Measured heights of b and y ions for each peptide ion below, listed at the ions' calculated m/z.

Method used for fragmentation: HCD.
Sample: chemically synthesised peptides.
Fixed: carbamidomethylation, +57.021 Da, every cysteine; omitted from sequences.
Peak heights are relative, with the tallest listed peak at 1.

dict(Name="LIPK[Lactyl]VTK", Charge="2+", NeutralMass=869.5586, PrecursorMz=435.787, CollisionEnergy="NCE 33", masses=np.array([147.1128, 227.1754, 248.1605, 322.7025, 347.2289, 547.3450, 644.3978, 757.4818]), heights=np.array([0.13, 0.16, 0.07, 0.43, 0.15, 0.17, 1.00, 0.02]), ion=["y1", "b2", "y2", "y5++", "y3", "y4", "y5", "y6"])

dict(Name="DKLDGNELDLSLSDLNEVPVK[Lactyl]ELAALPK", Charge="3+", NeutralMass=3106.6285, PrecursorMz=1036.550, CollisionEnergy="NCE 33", masses=np.array([147.1128, 244.1292, 244.1656, 357.2133, 357.2496, 371.2289, 428.2867, 443.2193, 472.2402, 499.3239, 557.2748, 569.3475, 612.4079, 618.8817, 741.4505, 758.3623, 772.3472, 885.4312, 936.4471, 941.5666, 1000.4582, 1040.6350, 1113.5422, 1137.6877, 1200.5742, 1236.7562, 1313.6583, 1365.7988, 1400.6903, 1479.8417, 1515.7173, 1871.8868]), heights=np.array([0.11, 0.06, 0.34, 0.03, 0.04, 0.02, 0.06, 0.02, 0.06, 0.06, 0.02, 0.26, 0.03, 0.03, 0.06, 0.03, 0.08, 0.11, 0.12, 0.10, 0.21, 0.05, 0.13, 1.00, 0.18, 0.16, 0.08, 0.06, 0.03, 0.06, 0.14, 0.02]), ion=["y1", "b2", "y2", "b3", "y3", "y7++", "y4", "b8++", "b4", "y5", "b10++", "y10++", "y6", "y11++", "y7", "b14++", "b7", "b8", "b17++", "y8", "b9", "y9", "b10", "y10", "b11", "y11", "b12", "y12", "b13", "y13", "b14", "b17"])

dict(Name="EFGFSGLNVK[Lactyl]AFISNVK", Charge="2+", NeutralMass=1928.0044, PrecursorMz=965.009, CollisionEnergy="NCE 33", masses=np.array([147.1128, 246.1812, 277.1183, 334.1397, 360.2242, 447.2562, 560.3402, 707.4086, 778.4457, 978.5618, 1077.6302, 1191.6732, 1304.7572, 1361.7787, 1448.8108]), heights=np.array([0.25, 0.16, 0.19, 0.31, 0.27, 1.00, 0.57, 0.60, 0.83, 1.00, 0.29, 0.73, 0.10, 0.39, 0.41]), ion=["y1", "y2", "b2", "b3", "y3", "y4", "y5", "y6", "y7", "y8", "y9", "y10", "y11", "y12", "y13"])

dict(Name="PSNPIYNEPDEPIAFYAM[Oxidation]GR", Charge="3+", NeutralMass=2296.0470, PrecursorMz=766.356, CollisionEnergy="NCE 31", masses=np.array([175.1190, 185.0921, 232.1404, 299.1350, 307.1418, 396.1878, 450.2129, 509.2718, 521.2629, 613.2762, 691.8241, 760.3447, 786.3781, 813.3669, 831.3818, 915.4207, 1012.4734, 1041.5186, 1056.9884, 1127.5004, 1170.5612, 1256.5430, 1382.6409]), heights=np.array([1.00, 0.08, 0.05, 0.09, 0.03, 0.07, 0.14, 0.08, 0.12, 0.09, 0.08, 0.09, 0.03, 0.01, 0.23, 0.02, 0.01, 0.28, 0.01, 0.02, 0.02, 0.08, 0.01]), ion=["y1", "b2", "y2", "b3", "y5++", "b4", "y4", "b5", "y9++", "y5", "y12++", "y6", "b7", "y14++", "y7", "b8", "b9", "y9", "y18++", "b10", "y10", "b11", "y12"])

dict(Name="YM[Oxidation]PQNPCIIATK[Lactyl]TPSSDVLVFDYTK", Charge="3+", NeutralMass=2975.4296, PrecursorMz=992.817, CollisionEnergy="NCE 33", masses=np.array([147.1128, 248.1605, 311.1060, 411.2238, 526.2507, 536.2173, 650.2603, 673.3192, 685.8455, 736.3694, 747.3130, 772.3876, 885.4716, 984.5400, 1099.5670, 1186.5990, 1273.6311, 1285.1464, 1370.6838, 1471.7314, 1671.8475, 1772.8953, 1843.9324]), heights=np.array([0.11, 0.16, 0.26, 0.17, 0.18, 0.10, 0.19, 0.46, 0.14, 0.06, 0.02, 0.28, 0.27, 0.14, 0.10, 0.15, 0.18, 0.02, 1.00, 0.27, 0.05, 0.05, 0.03]), ion=["y1", "y2", "b2", "y3", "y4", "b4", "b5", "y5", "y12++", "y13++", "b6", "y6", "y7", "y8", "y9", "y10", "y11", "y22++", "y12", "y13", "y14", "y15", "y16"])

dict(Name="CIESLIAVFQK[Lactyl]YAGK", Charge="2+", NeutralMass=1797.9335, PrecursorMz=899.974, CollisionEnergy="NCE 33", masses=np.array([147.1128, 204.1343, 275.1714, 438.2347, 603.2807, 638.3508, 787.4019, 913.4778, 1012.5462, 1083.5834, 1196.6674, 1309.7515, 1396.7834, 1525.8260]), heights=np.array([0.19, 0.18, 0.19, 0.38, 0.04, 0.36, 0.03, 0.65, 0.40, 1.00, 0.62, 0.15, 0.22, 0.20]), ion=["y1", "y2", "y3", "y4", "b5", "y5", "b7", "y7", "y8", "y9", "y10", "y11", "y12", "y13"])